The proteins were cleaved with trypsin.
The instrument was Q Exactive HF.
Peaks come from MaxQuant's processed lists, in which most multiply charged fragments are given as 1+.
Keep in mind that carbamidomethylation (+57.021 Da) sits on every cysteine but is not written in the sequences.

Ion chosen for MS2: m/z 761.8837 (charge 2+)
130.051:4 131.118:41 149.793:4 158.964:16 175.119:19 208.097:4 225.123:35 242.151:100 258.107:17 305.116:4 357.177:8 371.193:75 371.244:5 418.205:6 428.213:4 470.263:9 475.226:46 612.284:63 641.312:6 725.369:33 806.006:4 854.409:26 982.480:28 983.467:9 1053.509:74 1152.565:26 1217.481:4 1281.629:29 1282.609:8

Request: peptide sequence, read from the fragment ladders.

The precursor sits at m/z 761.8837 with charge 2+, so the neutral mass is 1521.753 Da.

y series, C-terminal residue first, counted from water plus a proton (19.018):
y1 175.119: +156.101 = R
y3 418.205: +243.086 = a gap that fits D + Q, or E + N, or G + W (order open)
y4 475.226: +57.021 = G
y5 612.284: +137.058 = H
y6 725.369: +113.085 = L/I
y7 854.409: +129.040 = E
y8 982.480: +128.071 = Q
y9 1053.509: +71.029 = A
y10 1152.565: +99.056 = V
Last y -> MH+ (whole peptide): 370.20 = a stretch of undetermined residues

b series, N-terminal end first, starting from the mass of a proton (1.007):
b2 242.151: +241.144 = a gap that fits L/I + Q (order open)
b3 371.193: +129.042 = E
b4 470.263: +99.070 = V

What the steps support is <gap 241.144>EVAQELHG<gap 243.086>R; they leave the rest open. Read L as L or I.

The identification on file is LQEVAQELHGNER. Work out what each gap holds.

The gap of 241.144 is LQ, calculated 241.143.
The gap of 243.086 is NE, calculated 243.086.
Its calculated mass is 1521.754 Da, and the precursor gives 1521.753.

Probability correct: 99%
Explained peaks: 242.151 b2+; 371.193 b3+; 1053.509 y9+; 612.284 y5+; 475.226 y4+; 225.123 b2-NH3+; 725.369 y6+; 1281.629 y11+; 982.480 y8+; 1152.565 y10+; 854.409 y7+; 175.119 y1+; 258.107 int. QE; 470.263 b4+; 357.177 int. QEV; 418.205 y3+; 641.312 y11++; 428.213 int. QEVA